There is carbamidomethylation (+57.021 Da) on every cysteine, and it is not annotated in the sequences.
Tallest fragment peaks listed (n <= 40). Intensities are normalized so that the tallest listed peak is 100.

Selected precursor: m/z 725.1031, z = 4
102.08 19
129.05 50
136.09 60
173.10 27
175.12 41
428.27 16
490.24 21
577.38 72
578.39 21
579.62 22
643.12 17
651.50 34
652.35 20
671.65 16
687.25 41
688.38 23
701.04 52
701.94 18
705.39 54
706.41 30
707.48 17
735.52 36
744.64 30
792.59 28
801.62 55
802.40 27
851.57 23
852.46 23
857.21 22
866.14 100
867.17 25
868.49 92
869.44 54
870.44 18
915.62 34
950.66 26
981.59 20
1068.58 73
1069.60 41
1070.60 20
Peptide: KALDYVQDHSSGVSNEVSIYQSSIDR, 99%
PTMs: none
Elemental formula: C123H193N35O46
Precursor error: -0.2 ppm
Backbone bonds with an ion: 14 of 25
Stretches of unproven order: K1-D4, Y5-S10, S11-G12, S23-D25
Peak identities: immonium Y (136.09), y1 (175.12), b4 (428.27), y4 (490.24), y5 (577.38), y5 isotope (578.39), b10^2+ (579.62), b12^2+ (651.50), b13^2+ (701.04), y6 (705.39), y6 isotope (706.41), b14-18^2+ (735.52), b14^2+ (744.64), b15-18^2+ (792.59), b15^2+ (801.62), b16^2+ (866.14), y7 (868.49), y7 isotope (869.44), b17^2+ (915.62), y8 (981.59), y9 (1068.58), y9 isotope (1069.60)

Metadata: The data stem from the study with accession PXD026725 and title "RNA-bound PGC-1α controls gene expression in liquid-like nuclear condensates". Organism of origin: Mus musculus. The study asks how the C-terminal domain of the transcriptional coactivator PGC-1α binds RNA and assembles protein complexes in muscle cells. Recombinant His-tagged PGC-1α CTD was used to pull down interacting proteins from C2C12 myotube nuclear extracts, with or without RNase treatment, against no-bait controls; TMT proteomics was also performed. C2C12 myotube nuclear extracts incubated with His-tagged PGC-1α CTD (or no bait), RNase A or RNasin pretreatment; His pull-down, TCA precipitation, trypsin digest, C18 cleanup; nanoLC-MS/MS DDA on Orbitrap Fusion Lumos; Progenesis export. Proteolysis: trypsin. The fragment scans are low resolution (about ±0.5 m/z).